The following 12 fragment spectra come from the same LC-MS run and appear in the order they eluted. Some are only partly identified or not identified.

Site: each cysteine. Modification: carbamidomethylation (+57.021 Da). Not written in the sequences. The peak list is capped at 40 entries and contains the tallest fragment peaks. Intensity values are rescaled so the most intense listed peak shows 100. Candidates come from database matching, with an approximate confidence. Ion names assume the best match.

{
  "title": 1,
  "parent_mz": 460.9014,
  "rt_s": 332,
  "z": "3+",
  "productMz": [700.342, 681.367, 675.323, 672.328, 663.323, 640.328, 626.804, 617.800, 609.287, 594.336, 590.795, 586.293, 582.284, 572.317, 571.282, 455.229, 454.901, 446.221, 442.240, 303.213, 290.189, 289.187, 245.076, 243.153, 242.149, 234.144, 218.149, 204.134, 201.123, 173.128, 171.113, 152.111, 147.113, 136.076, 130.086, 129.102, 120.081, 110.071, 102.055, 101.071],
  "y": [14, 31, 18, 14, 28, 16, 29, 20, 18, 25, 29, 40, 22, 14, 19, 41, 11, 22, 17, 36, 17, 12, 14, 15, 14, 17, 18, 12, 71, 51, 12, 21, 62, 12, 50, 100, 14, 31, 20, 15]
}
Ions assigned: [(120.081, "immonium F"), (129.102, "y1-H2O"), (130.086, "y1-NH3"), (147.113, "y1"), (173.128, "a2"), (201.123, "b2"), (204.134, "y2"), (446.221, "y8-H2O 2+"), (454.901, "parent-H2O 3+"), (455.229, "y8 2+"), (582.284, "y10-NH3 2+"), (586.293, "b5"), (590.795, "y10 2+"), (594.336, "y5"), (609.287, "b11-NH3 2+"), (617.800, "b11 2+"), (640.328, "y11 2+"), (681.367, "y6"), (700.342, "b6")]
Proposed peptide: TVRN[Deamidated]NNSSRFGK
Probability: 25%
Other contenders: TVRNN[Deamidated]NSSRFGK (prob. 15%)

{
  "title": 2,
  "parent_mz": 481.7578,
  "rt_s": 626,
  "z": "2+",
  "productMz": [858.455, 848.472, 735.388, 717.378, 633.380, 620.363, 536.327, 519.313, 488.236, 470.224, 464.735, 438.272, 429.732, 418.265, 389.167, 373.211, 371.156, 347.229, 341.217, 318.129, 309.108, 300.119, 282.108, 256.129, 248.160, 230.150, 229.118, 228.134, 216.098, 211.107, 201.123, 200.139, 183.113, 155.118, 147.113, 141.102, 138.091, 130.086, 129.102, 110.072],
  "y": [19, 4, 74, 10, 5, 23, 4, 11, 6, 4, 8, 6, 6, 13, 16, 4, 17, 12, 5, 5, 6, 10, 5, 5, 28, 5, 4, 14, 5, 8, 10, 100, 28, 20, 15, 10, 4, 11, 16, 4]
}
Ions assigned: [(129.102, "y1-H2O"), (130.086, "y1-NH3"), (147.113, "y1"), (200.139, "a2"), (201.123, "y4-NH3 2+"), (211.107, "b2-NH3"), (228.134, "b2"), (229.118, "internal-LN[Deamidated]"), (230.150, "y2-H2O"), (248.160, "y2"), (300.119, "internal-N[Deamidated]TT-H2O"), (318.129, "internal-N[Deamidated]TT"), (347.229, "y3"), (373.211, "internal-TTAV"), (389.167, "internal-N[Deamidated]TTA"), (418.265, "y4"), (519.313, "y5"), (620.363, "y6"), (717.378, "y7-H2O"), (735.388, "y7"), (848.472, "y8")]
Proposed peptide: NLN[Deamidated]TTAVTK
Probability: 90%
PTMs: deamidation on N3
Mass error: -7.2 ppm
Order not fixed by the main ion series: none

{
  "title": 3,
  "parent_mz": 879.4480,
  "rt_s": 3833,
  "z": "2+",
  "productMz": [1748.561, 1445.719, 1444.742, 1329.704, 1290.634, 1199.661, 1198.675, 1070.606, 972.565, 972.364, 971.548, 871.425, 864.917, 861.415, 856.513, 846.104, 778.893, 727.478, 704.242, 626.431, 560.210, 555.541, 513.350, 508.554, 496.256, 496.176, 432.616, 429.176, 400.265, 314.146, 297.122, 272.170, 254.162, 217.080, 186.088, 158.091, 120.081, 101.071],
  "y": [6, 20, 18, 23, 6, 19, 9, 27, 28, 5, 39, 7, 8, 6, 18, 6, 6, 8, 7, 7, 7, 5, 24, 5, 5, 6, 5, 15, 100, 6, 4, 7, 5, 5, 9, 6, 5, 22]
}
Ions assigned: [(101.071, "immonium Q"), (158.091, "a2"), (186.088, "b2"), (254.162, "internal-PR"), (297.122, "b3-NH3"), (314.146, "b3"), (400.265, "y3"), (429.176, "b4"), (513.350, "y4"), (560.210, "b5"), (626.431, "y5"), (727.478, "y6"), (856.513, "y7"), (971.548, "y8"), (1070.606, "y9"), (1198.675, "y10"), (1329.704, "y11"), (1444.742, "y12")]
Proposed peptide: NAQDMQVDETLIPRK
Probability: 99%
PTMs: none
Mass error: +2.1 ppm
Order not fixed by the main ion series: N1-A2, P13-K15

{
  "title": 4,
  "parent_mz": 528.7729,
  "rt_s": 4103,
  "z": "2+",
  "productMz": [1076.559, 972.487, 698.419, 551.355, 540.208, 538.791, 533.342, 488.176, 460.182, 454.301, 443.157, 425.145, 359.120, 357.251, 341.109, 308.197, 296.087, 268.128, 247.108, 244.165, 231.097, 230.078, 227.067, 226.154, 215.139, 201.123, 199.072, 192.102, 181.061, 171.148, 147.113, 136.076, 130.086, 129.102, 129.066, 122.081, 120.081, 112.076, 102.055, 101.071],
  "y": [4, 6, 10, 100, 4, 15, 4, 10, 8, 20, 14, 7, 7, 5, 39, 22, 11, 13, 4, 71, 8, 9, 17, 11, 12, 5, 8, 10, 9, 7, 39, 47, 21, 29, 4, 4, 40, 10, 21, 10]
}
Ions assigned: [(102.055, "a1"), (120.081, "immonium F"), (129.102, "y1-H2O"), (130.086, "y1-NH3"), (147.113, "y1"), (226.154, "y2-H2O"), (227.067, "b2-H2O"), (230.078, "internal-N[Deamidated]N"), (244.165, "y2"), (308.197, "internal-PPL"), (341.109, "b3-H2O"), (357.251, "y3"), (359.120, "b3"), (454.301, "y4"), (488.176, "b4-H2O"), (551.355, "y5"), (698.419, "y6")]
Proposed peptide: EN[Deamidated]NFPPLPK
Probability: 90%
Other contenders: ENN[Deamidated]FPPLPK (prob. 10%)
PTMs: deamidation on N2
Mass error: +2.4 ppm
Order not fixed by the main ion series: E1-N3

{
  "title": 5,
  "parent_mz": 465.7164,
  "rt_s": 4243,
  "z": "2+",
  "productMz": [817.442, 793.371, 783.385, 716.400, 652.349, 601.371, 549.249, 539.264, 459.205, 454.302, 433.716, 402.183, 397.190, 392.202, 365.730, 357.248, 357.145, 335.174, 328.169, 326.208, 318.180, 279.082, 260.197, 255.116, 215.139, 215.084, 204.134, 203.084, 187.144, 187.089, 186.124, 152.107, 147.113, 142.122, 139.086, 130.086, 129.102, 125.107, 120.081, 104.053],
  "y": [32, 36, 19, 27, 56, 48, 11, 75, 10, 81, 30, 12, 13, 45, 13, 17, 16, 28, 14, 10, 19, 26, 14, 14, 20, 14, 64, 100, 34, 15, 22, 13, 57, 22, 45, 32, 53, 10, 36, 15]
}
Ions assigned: [(104.053, "immonium M"), (120.081, "immonium F"), (129.102, "y1-H2O"), (130.086, "y1-NH3"), (147.113, "y1"), (186.124, "y2-H2O"), (204.134, "y2"), (215.084, "b2-CH4SO"), (279.082, "b2"), (318.180, "internal-LFG"), (328.169, "b3-CH4SO"), (335.174, "y3"), (392.202, "internal-MLF"), (433.716, "parent-CH4SO 2+"), (539.264, "y5"), (652.349, "y6"), (783.385, "y7")]
Proposed peptide: M[Oxidation]MLFGMGK
Probability: 95%
PTMs: oxidation on M1
Mass error: +1.0 ppm
Order not fixed by the main ion series: F4-G5

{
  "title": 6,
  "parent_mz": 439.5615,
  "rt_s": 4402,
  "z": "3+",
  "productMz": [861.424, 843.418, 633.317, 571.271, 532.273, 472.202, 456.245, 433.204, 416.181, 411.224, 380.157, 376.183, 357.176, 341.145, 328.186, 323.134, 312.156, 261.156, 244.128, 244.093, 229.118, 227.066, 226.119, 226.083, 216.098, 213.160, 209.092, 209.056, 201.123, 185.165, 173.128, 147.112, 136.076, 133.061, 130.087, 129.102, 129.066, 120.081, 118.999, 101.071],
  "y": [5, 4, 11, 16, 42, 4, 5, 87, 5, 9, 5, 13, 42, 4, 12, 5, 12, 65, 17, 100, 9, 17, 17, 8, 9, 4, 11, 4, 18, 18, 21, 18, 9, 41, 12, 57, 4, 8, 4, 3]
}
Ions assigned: [(101.071, "immonium Q"), (129.102, "y1-H2O"), (130.087, "y1-NH3"), (147.112, "y1"), (173.128, "internal-TV-CO"), (185.165, "internal-IV-CO"), (201.123, "internal-TV"), (213.160, "internal-IV"), (216.098, "a2"), (226.083, "b2-H2O"), (227.066, "b2-NH3"), (229.118, "internal-DL"), (244.093, "b2"), (244.128, "y2-NH3"), (261.156, "y2"), (328.186, "internal-IVD"), (357.176, "b3"), (376.183, "y3"), (416.181, "y4-NH3"), (433.204, "y4"), (456.245, "b4"), (532.273, "y5"), (571.271, "b5"), (633.317, "y6"), (843.418, "y8-H2O"), (861.424, "y8")]
Proposed peptide: DQIVDLTVGN[Deamidated]NK
Probability: 95%
Other contenders: DQIVDLTVGNN[Deamidated]K (prob. 5%)
PTMs: deamidation on N10
Mass error: +0.5 ppm
Order not fixed by the main ion series: D1-Q2

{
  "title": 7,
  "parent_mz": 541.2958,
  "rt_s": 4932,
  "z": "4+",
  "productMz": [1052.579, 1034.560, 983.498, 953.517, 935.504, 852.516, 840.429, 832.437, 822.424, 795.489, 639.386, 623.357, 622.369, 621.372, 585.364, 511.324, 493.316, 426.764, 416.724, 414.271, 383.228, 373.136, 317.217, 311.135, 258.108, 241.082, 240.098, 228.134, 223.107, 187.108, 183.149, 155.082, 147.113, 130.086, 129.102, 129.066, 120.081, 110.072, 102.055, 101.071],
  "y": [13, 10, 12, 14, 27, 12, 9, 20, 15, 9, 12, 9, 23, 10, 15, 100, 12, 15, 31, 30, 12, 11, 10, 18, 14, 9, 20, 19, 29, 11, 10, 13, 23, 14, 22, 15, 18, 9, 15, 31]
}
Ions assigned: [(101.071, "immonium Q"), (102.055, "a1"), (129.066, "internal-AG"), (129.102, "y1-H2O"), (130.086, "y1-NH3"), (147.113, "y1"), (155.082, "internal-PG"), (228.134, "internal-IN"), (240.098, "b2-H2O"), (241.082, "b2-NH3"), (258.108, "b2"), (311.135, "b3-H2O"), (317.217, "y3"), (373.136, "internal-QED"), (414.271, "y4"), (511.324, "y5"), (639.386, "y6"), (822.424, "b8-H2O"), (840.429, "b8"), (935.504, "b9-H2O"), (953.517, "b9"), (1052.579, "b10")]
Proposed peptide: EQAINRAGIVQEDVQPPGLK
Probability: 90%
PTMs: none
Mass error: +2.3 ppm
Order not fixed by the main ion series: E1-Q2, A3-G8, Q11-V14, G18-L19

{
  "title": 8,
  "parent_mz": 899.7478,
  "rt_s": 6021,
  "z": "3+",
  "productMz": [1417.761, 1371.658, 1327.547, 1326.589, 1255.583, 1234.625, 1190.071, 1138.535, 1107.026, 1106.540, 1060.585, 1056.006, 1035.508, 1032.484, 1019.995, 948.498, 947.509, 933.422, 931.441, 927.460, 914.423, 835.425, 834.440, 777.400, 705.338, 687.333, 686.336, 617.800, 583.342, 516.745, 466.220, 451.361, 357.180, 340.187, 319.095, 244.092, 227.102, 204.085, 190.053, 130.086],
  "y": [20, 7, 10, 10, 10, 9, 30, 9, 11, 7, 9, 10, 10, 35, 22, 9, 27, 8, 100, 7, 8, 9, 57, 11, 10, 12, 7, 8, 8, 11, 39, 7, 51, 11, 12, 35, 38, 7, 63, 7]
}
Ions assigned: [(130.086, "y1-NH3"), (190.053, "b1"), (227.102, "internal-EP"), (319.095, "b2"), (340.187, "internal-PEL"), (466.220, "y8 2+"), (516.745, "y9 2+"), (686.336, "y12 2+"), (687.333, "y6-H2O"), (705.338, "y6"), (914.423, "y8-NH3"), (931.441, "y8"), (1019.995, "y18 2+"), (1032.484, "y9"), (1190.071, "y22 2+"), (1326.589, "b12"), (1371.658, "y12")]
Proposed peptide: [Acetyl]-M[Oxidation]EPATAPRPDMAPELTPEEEQATK
Probability: 90%
PTMs: acetylation on the N-terminus and oxidation on M1
Mass error: -3.5 ppm
Order not fixed by the main ion series: P3-A6, P7-A12, P13-L15, P17-E18, E19-K24

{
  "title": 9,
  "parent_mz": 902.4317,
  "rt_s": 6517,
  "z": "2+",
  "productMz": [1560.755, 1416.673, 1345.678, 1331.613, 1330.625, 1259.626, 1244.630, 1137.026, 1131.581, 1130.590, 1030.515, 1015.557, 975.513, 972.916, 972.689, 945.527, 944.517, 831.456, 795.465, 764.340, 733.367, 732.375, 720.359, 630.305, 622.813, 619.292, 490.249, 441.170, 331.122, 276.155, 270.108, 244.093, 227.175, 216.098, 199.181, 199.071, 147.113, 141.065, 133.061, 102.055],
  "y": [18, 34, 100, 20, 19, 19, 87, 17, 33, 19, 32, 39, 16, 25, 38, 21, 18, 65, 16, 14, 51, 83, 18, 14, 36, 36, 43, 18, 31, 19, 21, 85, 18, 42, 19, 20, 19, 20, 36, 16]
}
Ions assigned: [(102.055, "immonium E"), (147.113, "y1"), (216.098, "a2"), (244.093, "b2"), (276.155, "y2"), (331.122, "b3"), (441.170, "b4-H2O"), (490.249, "y4"), (619.292, "y5"), (732.375, "y6"), (944.517, "y8"), (945.527, "y8 isotope"), (1015.557, "y9"), (1130.590, "y10"), (1345.678, "y12"), (1560.755, "y14")]
Proposed peptide: N[Deamidated]QSQSQDALVLEDVEK
Probability: 75%
Other contenders: NQ[Deamidated]SQSQDALVLEDVEK (prob. 25%)

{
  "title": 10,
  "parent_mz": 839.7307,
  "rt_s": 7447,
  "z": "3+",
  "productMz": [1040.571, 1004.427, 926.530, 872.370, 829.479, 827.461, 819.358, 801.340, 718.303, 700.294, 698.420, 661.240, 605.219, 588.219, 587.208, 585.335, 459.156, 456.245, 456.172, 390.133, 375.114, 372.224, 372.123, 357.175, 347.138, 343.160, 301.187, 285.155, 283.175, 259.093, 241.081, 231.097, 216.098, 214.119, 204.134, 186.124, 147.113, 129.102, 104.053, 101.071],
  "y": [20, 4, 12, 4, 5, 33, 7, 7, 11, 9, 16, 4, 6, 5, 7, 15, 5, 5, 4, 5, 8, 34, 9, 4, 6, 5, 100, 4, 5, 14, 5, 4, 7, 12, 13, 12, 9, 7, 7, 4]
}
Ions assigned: [(101.071, "immonium Q"), (104.053, "immonium M"), (129.102, "y1-H2O"), (147.113, "y1"), (186.124, "y2-H2O"), (204.134, "y2"), (214.119, "internal-VN"), (216.098, "internal-SQ"), (231.097, "a2"), (241.081, "b2-H2O"), (259.093, "b2"), (283.175, "y3-H2O"), (285.155, "internal-NVA"), (301.187, "y3"), (343.160, "internal-NVE"), (347.138, "internal-MSQ"), (357.175, "internal-EIN"), (372.123, "b3-H2O"), (372.224, "y4"), (375.114, "internal-N[Deamidated]SGD"), (390.133, "b3"), (456.245, "internal-NVEI"), (459.156, "b4-H2O"), (585.335, "y6"), (587.208, "b5-H2O"), (605.219, "b5"), (698.420, "y7"), (700.294, "b6-H2O"), (718.303, "b6"), (801.340, "b7-H2O"), (819.358, "b7"), (827.461, "y8"), (926.530, "y9"), (1004.427, "b9"), (1040.571, "y10")]
Proposed peptide: EEMSQLTGQN[Deamidated]SGDVNVEINVAPGK
Probability: 80%
Other contenders: EEMSQLTGQ[Deamidated]NSGDVNVEINVAPGK (prob. 15%)

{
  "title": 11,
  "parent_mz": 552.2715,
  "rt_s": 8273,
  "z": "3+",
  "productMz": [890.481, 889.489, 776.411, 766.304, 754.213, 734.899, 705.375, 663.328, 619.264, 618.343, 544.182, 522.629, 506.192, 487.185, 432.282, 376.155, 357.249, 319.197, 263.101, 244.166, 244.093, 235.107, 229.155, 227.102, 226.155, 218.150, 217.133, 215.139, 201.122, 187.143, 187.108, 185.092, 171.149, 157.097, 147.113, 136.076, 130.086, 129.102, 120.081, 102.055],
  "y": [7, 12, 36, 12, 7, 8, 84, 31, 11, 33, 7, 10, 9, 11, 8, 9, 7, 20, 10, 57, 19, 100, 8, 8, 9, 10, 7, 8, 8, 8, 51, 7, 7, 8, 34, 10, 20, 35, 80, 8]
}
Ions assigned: [(102.055, "immonium E"), (120.081, "immonium F"), (129.102, "y1-H2O"), (130.086, "y1-NH3"), (147.113, "y1"), (187.143, "internal-LT-CO"), (201.122, "y2-NH3"), (215.139, "internal-LT"), (218.150, "y2"), (235.107, "a2"), (244.093, "internal-QD"), (263.101, "b2"), (319.197, "y3"), (376.155, "internal-DLM[Oxidation]"), (432.282, "y4"), (506.192, "b4"), (618.343, "y6"), (619.264, "b5"), (705.375, "y7"), (766.304, "b6"), (776.411, "y8"), (889.489, "y9")]
Proposed peptide: DFQDLM[Oxidation]LASGELTAK
Probability: 99%
PTMs: oxidation on M6
Mass error: +0.4 ppm
Order not fixed by the main ion series: D1-F2, Q3-D4, G10-E11

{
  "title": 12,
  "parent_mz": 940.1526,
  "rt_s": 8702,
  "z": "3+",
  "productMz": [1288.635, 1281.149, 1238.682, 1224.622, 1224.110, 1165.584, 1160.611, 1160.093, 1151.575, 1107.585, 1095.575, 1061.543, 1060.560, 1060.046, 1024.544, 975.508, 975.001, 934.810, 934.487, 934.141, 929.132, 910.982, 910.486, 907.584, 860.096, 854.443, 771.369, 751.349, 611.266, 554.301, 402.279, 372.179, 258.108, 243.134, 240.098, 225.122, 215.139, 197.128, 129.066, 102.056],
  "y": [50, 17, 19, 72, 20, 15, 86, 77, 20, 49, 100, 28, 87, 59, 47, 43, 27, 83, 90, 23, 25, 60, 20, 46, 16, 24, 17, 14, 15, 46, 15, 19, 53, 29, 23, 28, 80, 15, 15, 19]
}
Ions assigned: [(102.056, "a1"), (215.139, "a2"), (225.122, "b2-H2O"), (240.098, "internal-EQ-H2O"), (243.134, "b2"), (258.108, "internal-EQ"), (372.179, "b3"), (402.279, "y3"), (554.301, "y9 2+"), (611.266, "b5-H2O"), (910.486, "y15 2+"), (934.141, "parent-H2O 3+"), (934.487, "parent-NH3 3+"), (975.001, "y16 2+"), (975.508, "y16 2+ isotope"), (1024.544, "y17 2+"), (1060.046, "y18 2+"), (1095.575, "y19 2+"), (1107.585, "y9"), (1151.575, "b20 2+"), (1160.093, "y20 2+"), (1224.110, "y21 2+"), (1288.635, "y22 2+")]
Proposed peptide: EIEQEAAVELSQLRDPQHDLDRVK
Probability: 90%
PTMs: none
Mass error: +3.6 ppm
Order not fixed by the main ion series: E1-I2, L10-D15, P16-L20, R22-K24

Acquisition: Sample species: Homo sapiens. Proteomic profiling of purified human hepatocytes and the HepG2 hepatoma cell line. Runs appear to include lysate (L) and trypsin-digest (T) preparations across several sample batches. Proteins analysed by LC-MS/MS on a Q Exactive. Sample conditions: method: Q Exactive, LC-MS/MS. Proteins were digested with trypsin. Fragmentation mode: HCD.